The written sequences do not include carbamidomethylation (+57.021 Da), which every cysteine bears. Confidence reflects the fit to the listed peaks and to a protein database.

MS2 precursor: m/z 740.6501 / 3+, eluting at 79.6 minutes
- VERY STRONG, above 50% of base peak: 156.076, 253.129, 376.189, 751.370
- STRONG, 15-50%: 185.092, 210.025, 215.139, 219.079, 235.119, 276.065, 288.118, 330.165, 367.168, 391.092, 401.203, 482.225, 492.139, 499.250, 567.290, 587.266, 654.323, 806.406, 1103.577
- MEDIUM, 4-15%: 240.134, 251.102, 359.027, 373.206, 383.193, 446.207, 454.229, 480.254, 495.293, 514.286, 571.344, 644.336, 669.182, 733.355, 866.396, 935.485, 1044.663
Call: LTDAIDATCDDYDPSSINPH (confidence 0.99)
Calculated mass: 2218.9325 Da
Precursor mass error: -1.8 ppm
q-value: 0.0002
Residues whose order the peaks leave open: L1-T2, D6-Y12
Marked peaks: 156.076 y1, 253.129 y2, 367.168 y3, 480.254 y4, 567.290 y5, 654.323 y6, 751.370 y7, 376.189 y7++, 866.396 y8, 215.139 b2, 330.165 b3, 401.203 b4, 514.286 b5, 235.119 y2-H2O, 733.355 y7-H2O, 383.193 b4-H2O, 373.206 a4, 185.092 internal-PS, 276.065 internal-CD, 288.118 internal-TDA, 391.092 internal-CDD, 492.139 internal-TCDD, 499.250 internal-PSSIN

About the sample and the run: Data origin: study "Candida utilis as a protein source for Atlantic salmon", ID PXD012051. Organism: Salmo salar. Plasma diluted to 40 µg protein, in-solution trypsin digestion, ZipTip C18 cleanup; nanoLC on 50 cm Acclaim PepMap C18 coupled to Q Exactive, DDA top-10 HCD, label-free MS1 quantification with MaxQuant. Sample details: material: blood plasma. The protease used was trypsin. The instrument in this experiment was Q Exactive.